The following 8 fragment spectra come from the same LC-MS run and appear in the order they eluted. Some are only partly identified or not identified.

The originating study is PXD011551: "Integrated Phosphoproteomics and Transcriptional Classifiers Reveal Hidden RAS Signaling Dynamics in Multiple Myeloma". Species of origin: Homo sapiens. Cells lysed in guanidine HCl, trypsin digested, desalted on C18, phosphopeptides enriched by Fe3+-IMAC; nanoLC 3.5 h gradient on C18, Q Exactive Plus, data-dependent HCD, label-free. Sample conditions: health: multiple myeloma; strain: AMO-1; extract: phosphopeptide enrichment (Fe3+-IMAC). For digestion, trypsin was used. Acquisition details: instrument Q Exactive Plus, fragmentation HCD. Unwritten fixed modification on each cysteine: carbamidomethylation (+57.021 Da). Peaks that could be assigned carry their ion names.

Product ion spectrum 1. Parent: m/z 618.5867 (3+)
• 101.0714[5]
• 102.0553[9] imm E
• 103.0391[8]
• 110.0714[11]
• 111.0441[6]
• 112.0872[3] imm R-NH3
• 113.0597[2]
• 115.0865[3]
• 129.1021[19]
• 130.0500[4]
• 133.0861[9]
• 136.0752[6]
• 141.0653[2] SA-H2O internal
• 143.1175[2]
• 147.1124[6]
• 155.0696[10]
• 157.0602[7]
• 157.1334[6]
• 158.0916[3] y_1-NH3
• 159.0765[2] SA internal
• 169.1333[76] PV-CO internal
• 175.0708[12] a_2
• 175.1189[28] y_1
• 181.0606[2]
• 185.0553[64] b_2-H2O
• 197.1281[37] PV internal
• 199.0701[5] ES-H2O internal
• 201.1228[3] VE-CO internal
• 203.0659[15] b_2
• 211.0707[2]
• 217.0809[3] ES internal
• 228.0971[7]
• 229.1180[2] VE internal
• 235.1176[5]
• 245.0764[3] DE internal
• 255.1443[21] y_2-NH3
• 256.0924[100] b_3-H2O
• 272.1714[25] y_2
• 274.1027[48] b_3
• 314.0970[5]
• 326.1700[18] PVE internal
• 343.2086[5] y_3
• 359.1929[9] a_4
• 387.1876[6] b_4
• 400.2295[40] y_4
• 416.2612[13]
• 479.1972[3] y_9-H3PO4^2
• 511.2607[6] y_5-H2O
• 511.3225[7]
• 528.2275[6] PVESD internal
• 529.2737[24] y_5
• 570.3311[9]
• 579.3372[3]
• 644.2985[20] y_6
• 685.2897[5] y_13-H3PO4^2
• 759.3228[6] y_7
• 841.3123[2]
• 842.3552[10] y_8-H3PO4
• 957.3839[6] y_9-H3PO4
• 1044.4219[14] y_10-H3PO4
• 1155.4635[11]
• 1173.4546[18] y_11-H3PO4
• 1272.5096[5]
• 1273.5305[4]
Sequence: DSAIPVESDT(+79.97)DDEGAPR
How sure: 0.98
Elemental formula: C71H113N20O36P; Error: +1.0 ppm; Share of listed intensity explained: 79%; Protein match: 60S ribosomal export protein NMD3 (NMD3, Q96D46); Order not shown by the fragments: D1-S2, P5-T10

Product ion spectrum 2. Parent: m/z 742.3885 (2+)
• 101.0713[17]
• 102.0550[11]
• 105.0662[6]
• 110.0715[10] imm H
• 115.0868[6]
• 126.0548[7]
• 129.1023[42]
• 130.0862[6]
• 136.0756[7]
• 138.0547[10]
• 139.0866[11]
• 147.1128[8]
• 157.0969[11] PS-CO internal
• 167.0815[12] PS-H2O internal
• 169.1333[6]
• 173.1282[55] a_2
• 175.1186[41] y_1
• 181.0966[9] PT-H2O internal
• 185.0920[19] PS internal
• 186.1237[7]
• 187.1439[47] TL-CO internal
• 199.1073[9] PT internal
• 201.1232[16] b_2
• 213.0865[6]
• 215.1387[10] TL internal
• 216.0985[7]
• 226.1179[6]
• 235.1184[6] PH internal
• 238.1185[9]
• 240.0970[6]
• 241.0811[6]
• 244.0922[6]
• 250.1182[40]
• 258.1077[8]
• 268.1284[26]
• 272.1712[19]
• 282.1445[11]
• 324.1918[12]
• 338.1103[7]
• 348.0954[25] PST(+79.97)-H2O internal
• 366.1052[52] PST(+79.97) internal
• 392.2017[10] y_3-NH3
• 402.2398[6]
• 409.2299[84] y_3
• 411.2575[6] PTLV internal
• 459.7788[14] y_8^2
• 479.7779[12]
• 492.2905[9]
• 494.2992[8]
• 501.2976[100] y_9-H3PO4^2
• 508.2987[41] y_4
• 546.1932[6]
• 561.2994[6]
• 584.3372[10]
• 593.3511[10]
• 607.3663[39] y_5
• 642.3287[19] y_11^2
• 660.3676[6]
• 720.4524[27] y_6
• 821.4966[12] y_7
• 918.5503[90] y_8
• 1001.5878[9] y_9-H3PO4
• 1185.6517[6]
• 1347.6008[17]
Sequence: TVPST(+79.97)PTLVVPHR
How sure: 0.98
Elemental formula: C63H107N18O21P; Error: +1.9 ppm; Share of listed intensity explained: 65%; Protein match: Nucleoprotein TPR (TPR, P12270); Order not shown by the fragments: T1-V2, P3-T5, P11-H12

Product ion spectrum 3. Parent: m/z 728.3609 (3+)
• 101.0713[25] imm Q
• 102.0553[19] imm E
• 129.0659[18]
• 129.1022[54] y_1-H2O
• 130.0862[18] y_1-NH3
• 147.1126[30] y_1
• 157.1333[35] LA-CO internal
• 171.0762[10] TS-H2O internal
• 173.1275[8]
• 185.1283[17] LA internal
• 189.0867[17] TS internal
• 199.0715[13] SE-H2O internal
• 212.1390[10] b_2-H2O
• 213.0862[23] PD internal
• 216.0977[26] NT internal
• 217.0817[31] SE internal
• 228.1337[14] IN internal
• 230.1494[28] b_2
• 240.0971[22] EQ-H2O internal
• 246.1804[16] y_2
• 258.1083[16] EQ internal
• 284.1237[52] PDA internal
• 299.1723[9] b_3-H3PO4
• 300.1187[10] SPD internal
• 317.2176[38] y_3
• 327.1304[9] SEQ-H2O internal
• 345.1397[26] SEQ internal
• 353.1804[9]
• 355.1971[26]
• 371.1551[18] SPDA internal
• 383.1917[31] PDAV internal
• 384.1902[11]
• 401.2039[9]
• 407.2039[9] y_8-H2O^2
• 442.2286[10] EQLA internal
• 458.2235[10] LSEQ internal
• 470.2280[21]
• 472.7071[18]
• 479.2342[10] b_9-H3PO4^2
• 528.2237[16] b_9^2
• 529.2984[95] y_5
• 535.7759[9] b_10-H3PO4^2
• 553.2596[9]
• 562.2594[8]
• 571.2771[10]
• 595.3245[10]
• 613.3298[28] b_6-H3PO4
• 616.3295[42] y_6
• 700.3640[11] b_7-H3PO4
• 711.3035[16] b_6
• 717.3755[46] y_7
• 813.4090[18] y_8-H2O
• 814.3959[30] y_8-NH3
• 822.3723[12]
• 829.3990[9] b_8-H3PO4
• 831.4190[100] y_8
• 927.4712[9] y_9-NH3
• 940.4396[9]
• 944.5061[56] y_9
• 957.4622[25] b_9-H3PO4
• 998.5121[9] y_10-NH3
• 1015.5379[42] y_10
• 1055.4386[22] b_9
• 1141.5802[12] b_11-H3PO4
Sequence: TKS(+79.97)NSLSEQLAINTSPDAVK
How sure: 0.65
Alternative assignments: TKSNS(+79.97)LSEQLAINTSPDAVK (prob. 0.25)
Localization is not certain.
Protein match: FK506-binding protein 15 (FKBP15, Q5T1M5)

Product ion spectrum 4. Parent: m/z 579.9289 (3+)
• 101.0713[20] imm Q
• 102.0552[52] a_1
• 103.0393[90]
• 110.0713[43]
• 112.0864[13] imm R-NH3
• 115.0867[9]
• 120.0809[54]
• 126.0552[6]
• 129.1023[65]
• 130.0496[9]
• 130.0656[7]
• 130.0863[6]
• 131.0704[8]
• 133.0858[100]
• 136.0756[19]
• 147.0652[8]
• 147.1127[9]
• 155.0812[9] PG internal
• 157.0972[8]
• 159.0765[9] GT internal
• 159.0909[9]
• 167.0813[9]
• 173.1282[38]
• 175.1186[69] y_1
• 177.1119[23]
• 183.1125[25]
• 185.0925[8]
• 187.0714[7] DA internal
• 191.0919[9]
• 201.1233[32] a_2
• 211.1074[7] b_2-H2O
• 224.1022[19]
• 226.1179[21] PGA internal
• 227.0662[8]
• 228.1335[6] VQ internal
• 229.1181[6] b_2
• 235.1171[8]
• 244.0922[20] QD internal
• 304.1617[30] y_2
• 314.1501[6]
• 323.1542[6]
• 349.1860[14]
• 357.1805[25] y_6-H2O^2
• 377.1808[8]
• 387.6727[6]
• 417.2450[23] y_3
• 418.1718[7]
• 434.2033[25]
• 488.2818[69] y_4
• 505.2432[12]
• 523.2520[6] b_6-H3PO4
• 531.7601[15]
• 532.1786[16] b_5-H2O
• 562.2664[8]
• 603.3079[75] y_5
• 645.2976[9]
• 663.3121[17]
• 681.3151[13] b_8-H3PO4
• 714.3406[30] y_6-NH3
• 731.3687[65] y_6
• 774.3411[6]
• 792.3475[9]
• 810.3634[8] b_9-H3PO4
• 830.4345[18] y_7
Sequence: EVS(+79.97)PGAGTEVQDALER
How sure: 0.98
Elemental formula: C68H113N20O31P; Error: +1.8 ppm; Share of listed intensity explained: 47%; Protein match: NAD(+) hydrolase SARM1 (SARM1, Q6SZW1); Order not shown by the fragments: E1-V2, S3-E9

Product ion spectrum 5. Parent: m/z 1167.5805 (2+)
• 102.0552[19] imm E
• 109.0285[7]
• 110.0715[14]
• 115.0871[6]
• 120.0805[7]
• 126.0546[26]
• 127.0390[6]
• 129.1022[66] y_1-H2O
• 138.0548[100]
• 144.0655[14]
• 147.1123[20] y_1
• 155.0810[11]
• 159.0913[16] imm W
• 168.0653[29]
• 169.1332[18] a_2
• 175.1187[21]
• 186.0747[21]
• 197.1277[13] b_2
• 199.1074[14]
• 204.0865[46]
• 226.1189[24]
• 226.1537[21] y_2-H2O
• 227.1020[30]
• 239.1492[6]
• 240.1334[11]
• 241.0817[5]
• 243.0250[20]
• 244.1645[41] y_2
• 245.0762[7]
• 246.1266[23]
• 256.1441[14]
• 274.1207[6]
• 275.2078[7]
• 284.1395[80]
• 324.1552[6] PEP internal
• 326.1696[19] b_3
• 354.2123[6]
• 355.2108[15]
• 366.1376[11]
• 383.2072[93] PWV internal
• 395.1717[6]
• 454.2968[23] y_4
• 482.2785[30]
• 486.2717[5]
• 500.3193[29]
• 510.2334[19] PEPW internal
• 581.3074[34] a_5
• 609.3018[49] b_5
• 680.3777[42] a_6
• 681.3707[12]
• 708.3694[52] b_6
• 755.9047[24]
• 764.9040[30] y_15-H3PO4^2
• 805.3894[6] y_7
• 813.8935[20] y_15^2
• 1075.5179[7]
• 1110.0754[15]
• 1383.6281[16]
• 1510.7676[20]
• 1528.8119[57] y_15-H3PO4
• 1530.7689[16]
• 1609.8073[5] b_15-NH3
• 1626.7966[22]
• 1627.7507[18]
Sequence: VPEPWVPPSSAPREPSS(+79.97)PLPK
How sure: 0.60
Alternative assignments: VPEPWVPPSSAPREPS(+79.97)SPLPK (prob. 0.25); none of these (prob. 0.15)
Localization is not certain.
Protein match: Junctional sarcoplasmic reticulum protein 1 (JSRP1, Q96MG2)

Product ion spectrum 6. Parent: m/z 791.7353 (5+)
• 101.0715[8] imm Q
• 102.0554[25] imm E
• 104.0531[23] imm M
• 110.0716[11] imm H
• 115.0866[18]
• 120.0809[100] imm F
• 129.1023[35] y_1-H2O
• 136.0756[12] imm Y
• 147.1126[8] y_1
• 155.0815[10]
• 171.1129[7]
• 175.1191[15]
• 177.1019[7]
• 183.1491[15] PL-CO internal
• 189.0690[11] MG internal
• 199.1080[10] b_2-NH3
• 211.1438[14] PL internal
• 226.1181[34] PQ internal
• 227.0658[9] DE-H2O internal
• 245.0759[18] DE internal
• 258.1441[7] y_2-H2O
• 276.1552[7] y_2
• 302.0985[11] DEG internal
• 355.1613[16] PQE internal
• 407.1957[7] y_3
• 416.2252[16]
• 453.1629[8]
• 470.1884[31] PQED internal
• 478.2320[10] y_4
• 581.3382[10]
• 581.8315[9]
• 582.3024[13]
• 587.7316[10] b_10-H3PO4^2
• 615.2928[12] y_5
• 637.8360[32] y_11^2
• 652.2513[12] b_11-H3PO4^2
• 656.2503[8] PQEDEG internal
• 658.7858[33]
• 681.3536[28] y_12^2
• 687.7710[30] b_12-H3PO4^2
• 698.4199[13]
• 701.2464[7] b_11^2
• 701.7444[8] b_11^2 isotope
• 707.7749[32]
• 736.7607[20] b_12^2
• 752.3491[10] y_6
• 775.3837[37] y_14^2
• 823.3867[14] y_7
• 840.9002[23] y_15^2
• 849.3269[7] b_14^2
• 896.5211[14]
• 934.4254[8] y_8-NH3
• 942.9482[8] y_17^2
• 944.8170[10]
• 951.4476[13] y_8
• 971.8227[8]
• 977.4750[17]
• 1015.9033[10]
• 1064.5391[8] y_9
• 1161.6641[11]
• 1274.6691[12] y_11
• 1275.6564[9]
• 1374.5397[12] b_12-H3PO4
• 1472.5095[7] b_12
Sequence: KSSEEHEYS(+79.97)DEAPQEDEGFMGMSPLLQAHHAMEK
How sure: 0.40
Alternative assignments: KSS(+79.97)EEHEYSDEAPQEDEGFMGMSPLLQAHHAMEK (prob. 0.40); KS(+79.97)SEEHEYSDEAPQEDEGFMGMSPLLQAHHAMEK (prob. 0.20)
Localization is not certain.
Protein match: Adiponectin receptor protein 2 (ADIPOR2, Q86V24)

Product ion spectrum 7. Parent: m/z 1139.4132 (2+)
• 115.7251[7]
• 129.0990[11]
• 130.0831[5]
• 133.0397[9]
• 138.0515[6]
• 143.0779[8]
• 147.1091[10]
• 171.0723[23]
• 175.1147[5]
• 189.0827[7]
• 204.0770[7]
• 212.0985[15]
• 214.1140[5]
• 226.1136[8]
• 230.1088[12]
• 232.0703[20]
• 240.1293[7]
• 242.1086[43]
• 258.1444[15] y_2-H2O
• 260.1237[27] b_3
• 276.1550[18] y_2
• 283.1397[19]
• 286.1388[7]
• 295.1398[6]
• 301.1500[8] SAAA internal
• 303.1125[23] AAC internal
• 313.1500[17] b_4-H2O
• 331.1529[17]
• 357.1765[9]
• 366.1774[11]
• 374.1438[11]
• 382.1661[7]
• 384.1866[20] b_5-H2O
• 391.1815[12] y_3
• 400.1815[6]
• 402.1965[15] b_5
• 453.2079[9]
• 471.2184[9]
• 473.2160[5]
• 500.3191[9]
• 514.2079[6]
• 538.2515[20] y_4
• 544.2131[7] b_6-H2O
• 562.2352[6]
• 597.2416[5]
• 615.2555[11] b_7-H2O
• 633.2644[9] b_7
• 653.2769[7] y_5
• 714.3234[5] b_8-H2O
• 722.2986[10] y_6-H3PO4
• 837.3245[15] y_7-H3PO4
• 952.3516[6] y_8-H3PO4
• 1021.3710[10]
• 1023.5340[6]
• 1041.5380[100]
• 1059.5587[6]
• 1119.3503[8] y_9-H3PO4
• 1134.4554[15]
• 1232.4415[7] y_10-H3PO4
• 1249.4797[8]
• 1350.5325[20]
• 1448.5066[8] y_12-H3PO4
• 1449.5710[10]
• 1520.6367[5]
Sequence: TSAAACAVTDLS(+79.97)DDS(+79.97)DFDEK
How sure: 0.95
Elemental formula: C85H134N22O45P2S; Error: +2.2 ppm; Share of listed intensity explained: 34%; Protein match: Something about silencing protein 10 (UTP3, Q9NQZ2); Order not shown by the fragments: T1-A3, C6-A7, V8-S15, E19-K20

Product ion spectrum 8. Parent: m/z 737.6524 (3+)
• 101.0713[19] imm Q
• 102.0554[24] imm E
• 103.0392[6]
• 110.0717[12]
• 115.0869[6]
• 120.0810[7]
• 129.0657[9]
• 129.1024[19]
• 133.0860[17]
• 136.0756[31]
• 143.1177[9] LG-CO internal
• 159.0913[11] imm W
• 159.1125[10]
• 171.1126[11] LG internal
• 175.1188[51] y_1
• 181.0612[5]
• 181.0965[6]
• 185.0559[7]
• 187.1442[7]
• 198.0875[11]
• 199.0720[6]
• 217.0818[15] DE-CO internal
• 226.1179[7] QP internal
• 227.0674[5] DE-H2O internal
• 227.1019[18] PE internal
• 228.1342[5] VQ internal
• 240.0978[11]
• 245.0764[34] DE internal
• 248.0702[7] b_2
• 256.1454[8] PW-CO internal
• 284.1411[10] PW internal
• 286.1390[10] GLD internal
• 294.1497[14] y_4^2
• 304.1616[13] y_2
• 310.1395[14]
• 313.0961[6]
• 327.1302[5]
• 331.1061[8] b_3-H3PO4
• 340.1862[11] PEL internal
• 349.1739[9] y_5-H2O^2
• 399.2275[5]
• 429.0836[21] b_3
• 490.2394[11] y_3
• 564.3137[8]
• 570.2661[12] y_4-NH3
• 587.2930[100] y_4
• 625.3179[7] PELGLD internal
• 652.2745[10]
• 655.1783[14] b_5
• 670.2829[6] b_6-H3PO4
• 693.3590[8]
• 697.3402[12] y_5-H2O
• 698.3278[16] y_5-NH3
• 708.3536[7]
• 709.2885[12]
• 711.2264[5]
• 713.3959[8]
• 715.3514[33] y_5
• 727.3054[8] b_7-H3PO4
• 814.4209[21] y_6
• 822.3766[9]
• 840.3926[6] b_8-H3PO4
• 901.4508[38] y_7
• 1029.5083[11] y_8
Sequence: CST(+79.97)PELGLDEQSVQPWER
How sure: 0.90
Alternative assignments: CS(+79.97)TPELGLDEQSVQPWER (prob. 0.10)
Localization is not certain.
Elemental formula: C90H140N25O36PS; Error: +0.1 ppm; Share of listed intensity explained: 70%; Protein match: KAT8 regulatory NSL complex subunit 1 (KANSL1, Q7Z3B3); Order not shown by the fragments: C1-S2, P4-E5, L6-E10